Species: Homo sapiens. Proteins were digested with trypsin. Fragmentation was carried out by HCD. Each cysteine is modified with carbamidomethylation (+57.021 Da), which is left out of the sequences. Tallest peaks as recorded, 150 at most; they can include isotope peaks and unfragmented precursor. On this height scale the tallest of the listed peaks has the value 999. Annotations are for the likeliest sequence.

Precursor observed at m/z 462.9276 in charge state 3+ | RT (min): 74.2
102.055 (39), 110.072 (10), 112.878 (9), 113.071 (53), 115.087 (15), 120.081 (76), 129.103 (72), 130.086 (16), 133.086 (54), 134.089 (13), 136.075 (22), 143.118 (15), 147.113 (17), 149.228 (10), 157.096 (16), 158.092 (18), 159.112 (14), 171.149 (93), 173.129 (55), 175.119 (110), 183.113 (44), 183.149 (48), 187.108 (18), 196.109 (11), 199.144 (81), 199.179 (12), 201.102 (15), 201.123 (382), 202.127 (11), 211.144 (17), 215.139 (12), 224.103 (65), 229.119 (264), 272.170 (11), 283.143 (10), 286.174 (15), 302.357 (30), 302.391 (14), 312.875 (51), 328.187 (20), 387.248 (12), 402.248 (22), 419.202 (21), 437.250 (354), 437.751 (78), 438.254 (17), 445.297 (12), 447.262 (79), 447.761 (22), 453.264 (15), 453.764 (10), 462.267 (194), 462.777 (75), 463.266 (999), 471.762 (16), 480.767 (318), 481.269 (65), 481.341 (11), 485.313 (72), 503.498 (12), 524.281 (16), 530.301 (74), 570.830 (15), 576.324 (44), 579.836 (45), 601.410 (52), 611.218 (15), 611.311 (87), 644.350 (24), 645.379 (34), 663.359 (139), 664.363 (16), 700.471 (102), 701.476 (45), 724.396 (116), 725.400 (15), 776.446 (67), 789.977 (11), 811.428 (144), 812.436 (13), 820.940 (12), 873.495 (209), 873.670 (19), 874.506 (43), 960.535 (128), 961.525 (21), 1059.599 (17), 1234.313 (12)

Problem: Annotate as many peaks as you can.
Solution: 102.055 imm(E) | 158.092 y1-17 | 159.112 int(VS-28) | 171.149 int(VV-28) | 175.119 y1 | 183.149 int(PL-28) | 187.108 int(VS) | 199.144 int(VV) | 201.123 a2 | 202.127 a2 13C | 211.144 int(PL) | 229.119 b2 | 286.174 int(VVS) | 328.187 b3 | 437.250 y7^2+ | 437.751 y7^2+ 13C | 438.254 y7^2+ 13C2 | 471.762 y8-18^2+ | 480.767 y8^2+ | 481.269 y8^2+ 13C | 530.301 y9^2+ | 570.830 y10-18^2+ | 576.324 y4 | 579.836 y10^2+ | 644.350 y11^2+ | 663.359 y5 | 664.363 y5 13C | 776.446 y6 | 873.495 y7 | 960.535 y8 | 1059.599 y9

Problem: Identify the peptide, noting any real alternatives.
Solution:
1) VEVVSPLSSWKR (0.99)

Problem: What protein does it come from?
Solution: GPI-anchor transamidase component PIGU (PIGU, Q9H490), residues 32 to 43.

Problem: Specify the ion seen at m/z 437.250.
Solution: m/z 437.250 = y7^2+; the last 7 residues (PLSSWKR), charge 2+.

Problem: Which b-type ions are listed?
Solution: b2 and b3.

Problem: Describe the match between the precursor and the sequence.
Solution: Against the calculated m/z of 462.9295, the error is -4.1 ppm.